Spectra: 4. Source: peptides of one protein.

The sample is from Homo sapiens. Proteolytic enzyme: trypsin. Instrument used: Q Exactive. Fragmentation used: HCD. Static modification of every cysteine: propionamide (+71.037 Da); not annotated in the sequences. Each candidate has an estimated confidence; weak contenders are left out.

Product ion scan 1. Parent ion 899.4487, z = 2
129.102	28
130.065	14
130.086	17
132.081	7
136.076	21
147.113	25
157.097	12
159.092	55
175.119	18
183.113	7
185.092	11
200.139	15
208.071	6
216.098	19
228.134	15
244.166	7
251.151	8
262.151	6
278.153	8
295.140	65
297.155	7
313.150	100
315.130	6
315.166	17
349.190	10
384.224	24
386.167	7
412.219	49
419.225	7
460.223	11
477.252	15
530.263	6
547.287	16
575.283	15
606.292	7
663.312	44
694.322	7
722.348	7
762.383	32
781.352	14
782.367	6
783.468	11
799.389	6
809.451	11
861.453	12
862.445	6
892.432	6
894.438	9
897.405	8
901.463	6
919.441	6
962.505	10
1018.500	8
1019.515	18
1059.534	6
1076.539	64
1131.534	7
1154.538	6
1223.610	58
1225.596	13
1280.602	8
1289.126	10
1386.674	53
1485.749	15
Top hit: PSQVYFGGTVVGEQAMK, probability 99%
Labelled peaks: 129.102 y1-H2O; 130.086 y1-NH3; 136.076 Imm-Y; 147.113 y1; 157.097 a2; 185.092 b2; 200.139 internal QV-CO; 216.098 internal SQ; 228.134 internal QV; 278.153 y2; 295.140 b3-H2O; 297.155 internal SQV-H2O; 313.150 b3; 315.130 internal GEQ; 315.166 internal SQV; 349.190 y3; 384.224 a4; 386.167 internal GEQA; 412.219 b4; 460.223 y4-NH3; 477.252 y4; 530.263 y11-NH3 2+; 547.287 a5; 575.283 b5; 606.292 y5; 663.312 y6; 722.348 b6; 762.383 y7; 861.453 y8; 962.505 y9; 1018.500 b10-H2O; 1019.515 y10; 1076.539 y11; 1223.610 y12; 1386.674 y13; 1485.749 y14

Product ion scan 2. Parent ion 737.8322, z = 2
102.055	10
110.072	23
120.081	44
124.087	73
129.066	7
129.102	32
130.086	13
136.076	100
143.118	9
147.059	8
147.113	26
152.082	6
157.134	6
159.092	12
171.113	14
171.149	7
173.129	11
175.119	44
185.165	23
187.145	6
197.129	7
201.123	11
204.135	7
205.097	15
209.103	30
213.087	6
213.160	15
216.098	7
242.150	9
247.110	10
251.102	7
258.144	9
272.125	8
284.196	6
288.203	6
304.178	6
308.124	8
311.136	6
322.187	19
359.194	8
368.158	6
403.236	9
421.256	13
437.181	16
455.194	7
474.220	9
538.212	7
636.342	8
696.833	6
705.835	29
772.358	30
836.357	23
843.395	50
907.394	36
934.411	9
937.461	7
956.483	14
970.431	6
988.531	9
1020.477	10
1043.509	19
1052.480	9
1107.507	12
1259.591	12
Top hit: FGYSIAGNM[+15.9949]DLDR, probability 99%
Labelled peaks: 120.081 Imm-F; 136.076 Imm-Y; 175.119 y1; 205.097 b2; 242.150 internal IAG; 308.124 internal GYS; 368.158 b3; 437.181 b4-H2O; 455.194 b4; 705.835 precursor-CH4SO 2+; 772.358 y7-CH4SO; 836.357 y7; 843.395 y8-CH4SO; 907.394 y8; 956.483 y9-CH4SO; 1020.477 y9; 1043.509 y10-CH4SO; 1107.507 y10

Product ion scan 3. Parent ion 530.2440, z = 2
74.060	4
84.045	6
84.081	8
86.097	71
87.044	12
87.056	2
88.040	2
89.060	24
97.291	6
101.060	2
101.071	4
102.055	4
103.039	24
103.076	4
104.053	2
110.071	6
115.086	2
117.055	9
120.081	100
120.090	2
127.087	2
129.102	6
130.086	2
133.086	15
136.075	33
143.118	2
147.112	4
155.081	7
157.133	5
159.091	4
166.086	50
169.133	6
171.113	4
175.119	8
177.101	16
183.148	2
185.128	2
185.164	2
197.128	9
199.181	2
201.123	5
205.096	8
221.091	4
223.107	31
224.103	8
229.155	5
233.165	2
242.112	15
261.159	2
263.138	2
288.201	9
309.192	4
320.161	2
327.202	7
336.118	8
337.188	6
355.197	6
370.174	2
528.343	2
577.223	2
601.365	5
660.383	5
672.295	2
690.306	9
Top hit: YGDPGSLFGF, probability 99%
Labelled peaks: 86.097 Imm-L/I; 88.040 Imm-D; 120.081 Imm-F; 127.087 internal PG-CO; 136.075 Imm-Y; 155.081 internal PG; 166.086 y1; 201.123 internal SL; 205.096 y2-H2O; 221.091 b2; 223.107 y2; 224.103 internal PGS-H2O; 233.165 internal LF-CO; 242.112 internal PGS; 261.159 internal LF; 336.118 b3; 355.197 internal PGSL; 370.174 y3; 577.223 b6; 672.295 b7-H2O; 690.306 b7

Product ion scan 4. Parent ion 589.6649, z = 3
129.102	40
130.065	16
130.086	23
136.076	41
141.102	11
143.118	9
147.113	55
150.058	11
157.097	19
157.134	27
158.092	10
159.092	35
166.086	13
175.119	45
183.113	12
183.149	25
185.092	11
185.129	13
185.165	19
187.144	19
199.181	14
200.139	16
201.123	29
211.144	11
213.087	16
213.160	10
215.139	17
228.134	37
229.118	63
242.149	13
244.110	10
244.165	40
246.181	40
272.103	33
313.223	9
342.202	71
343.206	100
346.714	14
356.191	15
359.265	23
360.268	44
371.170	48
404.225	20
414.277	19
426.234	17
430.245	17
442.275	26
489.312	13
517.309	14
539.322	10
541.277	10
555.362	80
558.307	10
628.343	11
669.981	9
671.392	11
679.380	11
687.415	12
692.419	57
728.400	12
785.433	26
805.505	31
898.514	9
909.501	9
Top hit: PLTNLGTATLNIQWPK, probability 99%
Labelled peaks: 129.102 y1-H2O; 130.086 y1-NH3; 147.113 y1; 159.092 Imm-W; 183.149 a2; 211.144 b2; 244.165 y2; 356.191 internal NIQ; 426.234 b4; 430.245 y3; 539.322 b5; 541.277 y4-NH3; 558.307 y4; 671.392 y5; 679.380 b7-H2O; 728.400 y13 2+; 785.433 y6; 898.514 y7

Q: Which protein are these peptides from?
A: Integrin alpha-6 (ITGA6, P23229).

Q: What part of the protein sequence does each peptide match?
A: YGDPGSLFGF (37-46), FGYSIAGNMDLDR (471-483), PSQVYFGGTVVGEQAMK (844-860), PLTNLGTATLNIQWPK (881-896).

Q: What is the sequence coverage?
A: A total of 56 of 1130 residues (5%).